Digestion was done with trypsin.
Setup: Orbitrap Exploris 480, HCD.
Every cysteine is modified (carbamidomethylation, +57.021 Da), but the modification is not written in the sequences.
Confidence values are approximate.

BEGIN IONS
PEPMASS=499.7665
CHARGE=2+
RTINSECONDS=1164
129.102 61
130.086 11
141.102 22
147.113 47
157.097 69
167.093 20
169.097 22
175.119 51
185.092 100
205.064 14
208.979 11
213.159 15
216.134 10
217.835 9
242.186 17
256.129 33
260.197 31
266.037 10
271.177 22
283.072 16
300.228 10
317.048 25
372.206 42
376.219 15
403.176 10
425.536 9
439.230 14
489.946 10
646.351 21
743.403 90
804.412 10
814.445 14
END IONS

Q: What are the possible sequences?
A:
* SPAPGNVAASK, 99%

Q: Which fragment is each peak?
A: y1 147.113; y4 376.219; y7 646.351; y8 743.403; y8++ 372.206; y9 814.445; b2 185.092; b3 256.129; y1-H2O 129.102; y1-NH3 130.086; y2-H2O 216.134; a2 157.097; internal PA-CO 141.102; internal PA 169.097; internal PGNVA 439.230

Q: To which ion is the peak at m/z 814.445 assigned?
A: What appears at m/z 814.445 is y9, namely the last 9 residues (APGNVAASK), charge 1+.

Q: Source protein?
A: Specifically androgen-regulated gene protein (SARG, Q9BW04), residues 429 to 439.

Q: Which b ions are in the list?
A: b2 and b3.